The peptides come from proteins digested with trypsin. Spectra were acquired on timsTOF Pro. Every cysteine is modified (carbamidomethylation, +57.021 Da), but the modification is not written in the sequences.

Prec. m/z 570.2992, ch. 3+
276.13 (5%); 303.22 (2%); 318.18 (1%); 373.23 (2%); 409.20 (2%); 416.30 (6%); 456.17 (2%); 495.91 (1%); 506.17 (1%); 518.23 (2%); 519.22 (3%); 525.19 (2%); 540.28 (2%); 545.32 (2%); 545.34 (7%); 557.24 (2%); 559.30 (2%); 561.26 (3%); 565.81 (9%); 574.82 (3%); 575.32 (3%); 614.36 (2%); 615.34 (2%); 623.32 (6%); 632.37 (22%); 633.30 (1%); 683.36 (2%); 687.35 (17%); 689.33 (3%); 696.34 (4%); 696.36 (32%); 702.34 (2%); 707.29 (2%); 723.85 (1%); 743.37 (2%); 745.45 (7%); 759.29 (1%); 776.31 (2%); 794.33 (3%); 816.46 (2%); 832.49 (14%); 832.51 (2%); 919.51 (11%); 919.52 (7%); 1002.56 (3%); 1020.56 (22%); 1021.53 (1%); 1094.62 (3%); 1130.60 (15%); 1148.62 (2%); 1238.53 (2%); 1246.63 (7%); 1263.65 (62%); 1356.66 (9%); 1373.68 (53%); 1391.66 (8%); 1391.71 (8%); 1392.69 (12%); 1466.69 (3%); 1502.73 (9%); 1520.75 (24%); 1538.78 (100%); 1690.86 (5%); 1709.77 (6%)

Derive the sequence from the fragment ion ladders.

Charge 3+ and m/z 570.2992 put the neutral mass of the precursor at 1707.876 Da.

Stepping through the y ions from the C-terminus, beginning from water plus a proton (19.018):
y2 303.22: +284.20 = a gap consistent with K + R
y3 416.30: +113.08 = L/I
y4 545.34: +129.04 = E
y5 632.37: +87.03 = S
y6 745.45: +113.08 = L/I
y7 832.49: +87.04 = S
y8 919.52: +87.03 = S
y9 1020.56: +101.04 = T
y10 1148.62: +128.06 = Q
y11 1263.65: +115.03 = D
y12 1391.71: +128.06 = Q
y13 1538.78: +147.07 = F
End of the y ladder to MH+: 170.10 = a gap consistent with A + V, or G + L/I

The b ladder begins at 1.007 (a proton) and is read from the N-terminus:
b ion 318.18: +317.17 = an unresolved gap
b ion 561.26: +243.08 = a gap consistent with D + Q, or E + N
b ion 689.33: +128.07 = Q

From these steps alone: (170.10 Da)FQDQTSSLSEL(284.20 Da). L = Leu or Ile.

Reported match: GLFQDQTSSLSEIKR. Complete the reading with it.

Gap 170.10 -> GL (170.106)
Gap 284.20 -> KR (284.196)
Peptide mass: 1707.879 Da (calculated).

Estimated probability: 99%
Labelled peaks:
303.22: y2
416.30: y3
545.34: y4
632.37: y5
745.45: y6
373.23: y6^2+
832.49: y7
919.52: y8
1020.56: y9
1148.62: y10
574.82: y10^2+
1263.65: y11
1391.71: y12
696.36: y12^2+
1538.78: y13
318.18: b3
561.26: b5
689.33: b6
614.36: y5-H2O
615.34: y5-NH3
1002.56: y9-H2O
1130.60: y10-H2O
565.81: y10-H2O^2+
1246.63: y11-NH3
623.32: y11-H2O^2+
1373.68: y12-H2O
687.35: y12-H2O^2+
1520.75: y13-H2O
276.13: internal FQ
519.22: internal FQDQ
575.32: y10^2+ isotope